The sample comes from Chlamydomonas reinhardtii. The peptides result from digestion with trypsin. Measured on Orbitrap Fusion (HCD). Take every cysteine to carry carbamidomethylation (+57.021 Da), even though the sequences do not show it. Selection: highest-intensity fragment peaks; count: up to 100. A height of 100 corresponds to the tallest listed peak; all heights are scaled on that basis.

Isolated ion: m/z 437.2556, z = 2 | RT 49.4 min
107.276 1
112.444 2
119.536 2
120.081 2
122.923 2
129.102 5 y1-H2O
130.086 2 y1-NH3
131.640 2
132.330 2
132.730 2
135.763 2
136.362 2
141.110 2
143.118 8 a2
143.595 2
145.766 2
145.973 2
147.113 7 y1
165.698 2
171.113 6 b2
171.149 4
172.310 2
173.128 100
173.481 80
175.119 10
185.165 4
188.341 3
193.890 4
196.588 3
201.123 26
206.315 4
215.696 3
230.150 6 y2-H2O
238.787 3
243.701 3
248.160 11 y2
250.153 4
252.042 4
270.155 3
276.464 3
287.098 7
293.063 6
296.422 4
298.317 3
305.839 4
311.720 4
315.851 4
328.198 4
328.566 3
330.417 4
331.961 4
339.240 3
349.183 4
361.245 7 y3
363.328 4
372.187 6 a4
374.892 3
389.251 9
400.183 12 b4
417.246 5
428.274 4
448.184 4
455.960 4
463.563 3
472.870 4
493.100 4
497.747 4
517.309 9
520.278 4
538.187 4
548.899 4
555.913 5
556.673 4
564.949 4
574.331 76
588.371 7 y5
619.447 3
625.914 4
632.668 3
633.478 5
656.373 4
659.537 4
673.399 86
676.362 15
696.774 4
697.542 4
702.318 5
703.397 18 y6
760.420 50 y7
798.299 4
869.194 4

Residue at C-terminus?
Lysine (K).

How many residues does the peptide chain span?
Residues: 8.

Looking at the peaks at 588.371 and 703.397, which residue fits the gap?
The interval measures 115.026 and matches aspartate (D), residue mass 115.027.

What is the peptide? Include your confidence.
LGDNLITK
ID confidence: confident

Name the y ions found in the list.
y1, y2, y3, y5, y6 and y7.

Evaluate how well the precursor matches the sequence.
The mass error is -0.1 ppm, as the calculated m/z is 437.2556.